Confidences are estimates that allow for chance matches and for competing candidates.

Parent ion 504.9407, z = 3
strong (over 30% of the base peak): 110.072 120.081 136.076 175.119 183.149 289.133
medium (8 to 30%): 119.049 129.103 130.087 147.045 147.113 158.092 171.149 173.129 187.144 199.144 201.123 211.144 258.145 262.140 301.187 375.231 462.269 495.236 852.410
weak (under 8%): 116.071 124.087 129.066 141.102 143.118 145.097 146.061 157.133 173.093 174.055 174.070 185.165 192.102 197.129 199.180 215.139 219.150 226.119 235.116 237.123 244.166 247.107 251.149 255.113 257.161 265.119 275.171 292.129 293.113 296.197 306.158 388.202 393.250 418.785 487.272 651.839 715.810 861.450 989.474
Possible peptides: {"PLSILHGEYQIDK": "very strong"}
Formula: C69H109N17O21
Precursor mass error: +1.2 ppm
Matched intensity: 43%
Cleavages seen: 5 of 12
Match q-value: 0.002
Species: Caenorhabditis elegans
Observed mass: 1511.800 Da
Order taken from the database: P1-L2, S3-L5, G7-I11
Fragment assignments:
136.076  immonium Y
183.149  a2
110.072  immonium H
147.113  y1
129.103  y1-H2O
130.087  y1-NH3
262.140  y2
211.144  b2
495.236  y8 2+
852.410  y7
989.474  y8
651.839  y11 2+
393.250  b4-H2O

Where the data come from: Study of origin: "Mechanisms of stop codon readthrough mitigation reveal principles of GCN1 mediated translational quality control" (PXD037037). The study covers Caenorhabditis elegans and Homo sapiens. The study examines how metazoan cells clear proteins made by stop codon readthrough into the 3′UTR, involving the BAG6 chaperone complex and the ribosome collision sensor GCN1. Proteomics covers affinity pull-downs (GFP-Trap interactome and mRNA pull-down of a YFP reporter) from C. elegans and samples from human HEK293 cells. The digest was prepared with trypsin. The fragmentation method was HCD, and the measurements were made on Q Exactive HF.